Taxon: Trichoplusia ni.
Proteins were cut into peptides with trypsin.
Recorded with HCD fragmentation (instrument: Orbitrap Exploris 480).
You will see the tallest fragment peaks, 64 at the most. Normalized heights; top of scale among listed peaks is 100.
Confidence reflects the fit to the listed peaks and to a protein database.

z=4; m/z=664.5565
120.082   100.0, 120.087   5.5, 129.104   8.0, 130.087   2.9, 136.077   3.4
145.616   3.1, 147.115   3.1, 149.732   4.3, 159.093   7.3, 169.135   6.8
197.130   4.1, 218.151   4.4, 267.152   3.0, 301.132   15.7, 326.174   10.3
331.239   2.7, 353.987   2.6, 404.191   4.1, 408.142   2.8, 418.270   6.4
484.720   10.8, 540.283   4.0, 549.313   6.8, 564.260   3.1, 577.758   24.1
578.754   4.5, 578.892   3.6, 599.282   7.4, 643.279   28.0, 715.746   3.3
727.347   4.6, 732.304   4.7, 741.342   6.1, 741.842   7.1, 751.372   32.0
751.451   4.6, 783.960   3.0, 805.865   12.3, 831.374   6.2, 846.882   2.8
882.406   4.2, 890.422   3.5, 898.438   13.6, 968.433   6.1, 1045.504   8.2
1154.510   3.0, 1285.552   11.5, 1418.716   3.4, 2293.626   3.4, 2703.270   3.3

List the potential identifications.
HYTSQDVHWMPVEFFSDMSLAK
Certainty: 99%

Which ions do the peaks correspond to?
120.082 -> F immonium; 129.104 -> y1-H2O; 130.087 -> y1-NH3; 136.077 -> Y immonium; 147.115 -> y1; 159.093 -> W immonium; 169.135 -> int. PV-CO; 197.130 -> int. PV; 218.151 -> y2; 301.132 -> b2; 326.174 -> int. PVE; 331.239 -> y3; 418.270 -> y4; 484.720 -> b8++; 549.313 -> y5; 577.758 -> b9++; 643.279 -> b10++; 732.304 -> b6; 741.342 -> b12++; 741.842 -> b12++ iso1; 751.372 -> y7; 805.865 -> b13++; 831.374 -> b7; 898.438 -> y8; 968.433 -> b8; 1045.504 -> y9; 1154.510 -> b9; 1285.552 -> b10

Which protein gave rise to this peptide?
non-specific protein-tyrosine kinase (LOC113495033, A0A7E5VM51), residues 611 to 632.

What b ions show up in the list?
b2, b6, b7, b8, b9, b10, b12 and b13.

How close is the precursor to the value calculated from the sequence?
The calculated value is m/z 664.5556, and the resulting error is +1.3 ppm.